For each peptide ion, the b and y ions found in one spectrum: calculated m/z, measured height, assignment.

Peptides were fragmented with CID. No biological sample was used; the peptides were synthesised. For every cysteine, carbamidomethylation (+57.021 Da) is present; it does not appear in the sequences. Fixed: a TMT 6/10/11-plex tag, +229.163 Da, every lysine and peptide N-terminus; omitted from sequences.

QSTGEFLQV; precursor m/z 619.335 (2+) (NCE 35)
246.145 29 y2
358.229 11 b1
359.229 7 y3
445.261 11 b2
506.297 46 y4
546.308 43 b3
603.330 14 b4
635.340 4 y5
732.373 46 b5
793.409 7 y7
879.441 93 b6
880.441 36 y8
992.525 100 b7

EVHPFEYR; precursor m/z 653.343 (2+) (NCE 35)
338.182 100 y2
346.700 2 b4(2+)
359.213 41 b1
420.234 9 b5(2+)
424.706 1 y6(2+)
458.281 41 b2
467.225 5 y3
484.756 34 b6(2+)
566.287 12 b7(2+)
595.340 89 b3
614.293 12 y4
692.393 4 b4
711.346 55 y5
839.461 13 b5
848.405 39 y6
947.473 32 y7
968.504 92 b6
1131.567 13 b7

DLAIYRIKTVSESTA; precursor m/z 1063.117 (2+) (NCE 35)
345.197 6 b1
458.281 3 b2
529.318 7 b3
642.402 4 b4
694.325 2 y7
716.458 11 b8(2+)
742.420 1 y11(2+)
766.982 6 b9(2+)
798.962 2 y12(2+)
805.466 6 b5
816.516 15 b10(2+)
834.480 3 y13(2+)
860.032 10 b11(2+)
891.022 100 y14(2+)
924.553 38 b12(2+)
961.567 8 b6
968.069 18 b13(2+)
1018.593 19 b14(2+)
1051.583 3 y8
1074.651 1 b7
1164.667 3 y9
1320.768 4 y10
1431.909 2 b8
1483.832 4 y11
1596.916 2 y12
1667.953 2 y13
1781.037 5 y14

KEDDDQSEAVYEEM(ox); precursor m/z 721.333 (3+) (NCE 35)
295.096 4 y2
416.252 2 b3(2+)
424.138 3 y3
473.766 1 b4(2+)
531.279 2 b5(2+)
587.202 22 y4
595.309 2 b6(2+)
638.825 26 b7(2+)
686.270 8 y5
703.346 18 b8(2+)
738.865 14 b9(2+)
757.307 3 y6
788.399 100 b10(2+)
831.498 2 b3
869.930 57 b11(2+)
886.350 1 y7
934.452 51 b12(2+)
998.973 59 b13(2+)
1276.642 1 b7

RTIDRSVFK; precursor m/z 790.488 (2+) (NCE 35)
376.276 9 y1
386.271 6 b1
433.276 1 y5(2+)
487.319 2 b2
523.344 6 y2
529.319 2 b7(2+)
547.332 1 y7(2+)
597.856 1 y8(2+)
600.403 3 b3
602.854 7 b8(2+)
622.413 3 y3
709.445 12 y4
715.430 100 b4
865.546 96 y5
871.531 5 b5
980.573 3 y6
1057.632 2 b7
1093.657 3 y7
1194.704 8 y8
1204.700 7 b8

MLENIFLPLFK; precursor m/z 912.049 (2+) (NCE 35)
361.211 8 b1
376.276 28 y1
474.295 10 b2
523.344 15 y2
603.337 27 b3
636.428 5 y3
717.380 26 b4
733.481 100 y4
830.464 44 b5
846.565 30 y5
977.533 40 b6
993.633 40 y6
1090.617 70 b7
1106.718 14 y7
1187.670 2 b8
1220.760 20 y8
1300.754 5 b9
1349.803 10 y9
1447.822 8 b10
1462.887 8 y10

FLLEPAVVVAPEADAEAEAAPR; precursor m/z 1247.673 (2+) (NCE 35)
377.239 9 b1
414.246 4 y4
490.323 28 b2
543.289 1 y5
603.407 31 b3
614.326 7 y6
732.449 95 b4
743.368 1 y7
814.405 37 y8
829.502 7 b5
900.539 21 b6
929.432 3 y9
999.608 35 b7
1000.469 23 y10
1098.676 31 b8
1129.512 2 y11
1197.745 28 b9
1226.565 34 y12
1268.782 19 b10
1297.602 39 y13
1396.670 34 y14
1494.877 2 b12
1495.739 40 y15
1594.807 10 y16
1665.844 5 y17
1680.941 6 b14
1762.897 100 y18
1881.021 1 b16
1891.940 12 y19

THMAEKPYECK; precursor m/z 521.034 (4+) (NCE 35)
234.642 3 b2(2+)
268.657 3 y2(2+)
300.162 11 b3(2+)
335.681 22 b4(2+)
376.276 19 y1
386.223 88 b6(3+)
400.202 16 b5(2+)
418.574 8 b7(3+)
428.246 3 y6(3+)
463.236 76 y5(2+)
468.277 42 b2
471.260 3 y7(3+)
472.928 21 b8(3+)
494.939 3 y8(3+)
515.943 5 b9(3+)
536.306 25 y2
538.619 12 y9(3+)
569.286 10 b10(3+)
578.831 100 b6(2+)
584.306 1 y10(3+)
599.317 17 b3
641.865 24 y6(2+)
665.349 16 y3
706.386 26 y7(2+)
708.889 3 b8(2+)
741.905 19 y8(2+)
773.410 4 b9(2+)
799.397 1 b5
807.425 2 y9(2+)
828.412 4 y4
875.955 1 y10(2+)
925.465 13 y5

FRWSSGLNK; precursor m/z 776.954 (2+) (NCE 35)
330.716 3 y4(2+)
376.276 86 y1
377.239 31 b1
447.245 9 b5(2+)
475.756 5 b6(2+)
490.319 34 y2
510.787 3 y7(2+)
532.298 9 b7(2+)
533.340 45 b2
588.838 28 y8(2+)
603.403 26 y3
660.424 31 y4
719.419 21 b3
747.456 100 y5
806.451 10 b4
834.488 31 y6
893.483 5 b5
950.505 12 b6
1020.568 66 y7
1063.589 26 b7
1176.669 22 y8
1177.632 50 b8

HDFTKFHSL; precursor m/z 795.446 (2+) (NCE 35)
356.193 5 y3
367.229 20 b1
481.287 5 y6(2+)
482.256 86 b2
503.261 4 y4
544.319 24 b5(2+)
612.335 2 y8(2+)
617.853 31 b6(2+)
629.324 16 b3
686.382 100 b7(2+)
729.898 59 b8(2+)
730.372 39 b4
860.519 13 y5
961.567 19 y6
1087.630 15 b5
1108.635 80 y7
1223.662 37 y8
1234.698 18 b6

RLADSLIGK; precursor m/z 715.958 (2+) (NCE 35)
330.236 1 y4(2+)
376.276 6 y1
386.271 5 b1
433.297 14 y2
499.355 1 b2
528.324 1 b8(2+)
546.381 7 y3
570.393 4 b3
659.465 3 y4
685.419 100 b4
746.497 97 y5
772.451 1 b5
861.524 4 y6
885.536 3 b6
932.561 3 y7
998.620 5 b7
1045.646 9 y8
1055.641 4 b8

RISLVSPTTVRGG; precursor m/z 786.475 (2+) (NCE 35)
289.162 1 y3
344.193 18 y7(2+)
386.271 14 b1
387.709 3 y8(2+)
388.230 2 y4
437.243 1 y9(2+)
443.290 3 b6(2+)
489.278 4 y5
491.816 1 b7(2+)
493.785 2 y10(2+)
499.355 4 b2
537.301 1 y11(2+)
542.340 12 b8(2+)
586.387 5 b3
590.326 2 y6
592.864 17 b9(2+)
593.843 3 y12(2+)
642.398 12 b10(2+)
687.378 23 y7
699.471 40 b4
720.448 100 b11(2+)
748.959 48 b12(2+)
774.410 10 y8
798.540 12 b5
873.479 7 y9
885.572 9 b6
982.625 2 b7
986.563 6 y10
1073.595 22 y11
1083.672 5 b8
1184.720 6 b9
1186.679 40 y12
1283.788 4 b10